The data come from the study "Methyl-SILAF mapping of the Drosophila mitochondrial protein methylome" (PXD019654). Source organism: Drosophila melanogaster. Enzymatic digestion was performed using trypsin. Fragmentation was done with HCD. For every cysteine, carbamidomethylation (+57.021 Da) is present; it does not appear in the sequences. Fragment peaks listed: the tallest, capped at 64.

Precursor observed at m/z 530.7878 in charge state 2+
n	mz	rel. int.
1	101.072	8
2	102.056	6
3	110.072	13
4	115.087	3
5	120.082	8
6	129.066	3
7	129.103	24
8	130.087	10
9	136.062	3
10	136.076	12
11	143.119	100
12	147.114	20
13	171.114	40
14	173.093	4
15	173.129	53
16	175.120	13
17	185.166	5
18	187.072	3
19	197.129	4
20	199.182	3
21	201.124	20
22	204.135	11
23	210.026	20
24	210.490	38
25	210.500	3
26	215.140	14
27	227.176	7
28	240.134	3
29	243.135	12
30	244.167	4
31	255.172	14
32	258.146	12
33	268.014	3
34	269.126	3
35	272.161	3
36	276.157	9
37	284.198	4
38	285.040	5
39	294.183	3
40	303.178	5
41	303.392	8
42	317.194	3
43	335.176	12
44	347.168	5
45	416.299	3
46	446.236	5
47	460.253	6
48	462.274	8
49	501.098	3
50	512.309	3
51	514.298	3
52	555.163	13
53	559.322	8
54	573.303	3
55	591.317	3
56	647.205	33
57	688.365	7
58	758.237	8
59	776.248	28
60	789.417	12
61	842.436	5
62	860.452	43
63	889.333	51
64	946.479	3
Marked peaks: 175.120 = y1 +R | 317.194 = y3 +AA | 446.236 = y4 +E | 559.322 = y5 +I | 688.365 = y6 +E | 789.417 = y7 +T | 860.452 = y8 +A | 201.124 = b2 +TV | 272.161 = b3 +A | 842.436 = y8-H2O | 173.129 = a2 | 244.167 = a3 | 102.056 = Imm-E
Leading candidate: TVATEIEAAR
Chance of being right: 99%
Modifications: none; Precursor error: +4.7 ppm; Intensity explained: 23%; Backbone bonds with an ion: 7 of 9; Neutral mass: 1059.561 Da; Stretches of unproven order: T1-V2